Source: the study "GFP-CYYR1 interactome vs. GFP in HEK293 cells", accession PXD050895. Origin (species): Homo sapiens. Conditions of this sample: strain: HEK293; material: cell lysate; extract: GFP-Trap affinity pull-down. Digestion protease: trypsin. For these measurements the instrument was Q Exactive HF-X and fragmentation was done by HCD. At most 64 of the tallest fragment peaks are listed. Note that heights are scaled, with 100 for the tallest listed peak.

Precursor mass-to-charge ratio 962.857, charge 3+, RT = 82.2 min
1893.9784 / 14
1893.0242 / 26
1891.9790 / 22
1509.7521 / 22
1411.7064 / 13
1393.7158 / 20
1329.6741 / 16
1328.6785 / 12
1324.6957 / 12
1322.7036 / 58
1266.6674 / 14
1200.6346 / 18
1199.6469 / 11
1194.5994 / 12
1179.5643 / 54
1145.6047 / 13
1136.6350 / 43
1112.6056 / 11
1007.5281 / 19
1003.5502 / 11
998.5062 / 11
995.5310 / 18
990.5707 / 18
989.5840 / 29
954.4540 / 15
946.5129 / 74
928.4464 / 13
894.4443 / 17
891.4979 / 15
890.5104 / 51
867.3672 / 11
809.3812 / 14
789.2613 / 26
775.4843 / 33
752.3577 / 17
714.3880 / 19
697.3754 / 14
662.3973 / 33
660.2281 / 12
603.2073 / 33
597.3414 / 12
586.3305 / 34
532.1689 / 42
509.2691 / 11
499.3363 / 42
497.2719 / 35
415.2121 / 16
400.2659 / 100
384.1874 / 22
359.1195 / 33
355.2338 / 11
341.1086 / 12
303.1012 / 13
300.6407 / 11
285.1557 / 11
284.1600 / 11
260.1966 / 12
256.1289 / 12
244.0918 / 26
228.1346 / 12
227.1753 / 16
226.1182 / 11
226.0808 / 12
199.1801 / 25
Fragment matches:
415.2121 y3 +HMK
894.4443 y7
1007.5281 y8 +I
1891.9790 y16
946.5129 y16^2+
1266.6674 y22^2+
227.1753 b2 +LL
355.2338 b3 +Q
1200.6346 y21-17^2+
199.1801 a2
Suggested sequence: LLQDQGLNIPSVVNFQIISTYKHMK
Assignment confidence: 0.90
Elemental formula: C131H212N34O37S; Calculated monoisotopic mass: 2885.5473 Da; Matched intensity: 16%; Cleavages seen: 6 of 24; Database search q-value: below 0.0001; Protein's organism: Homo sapiens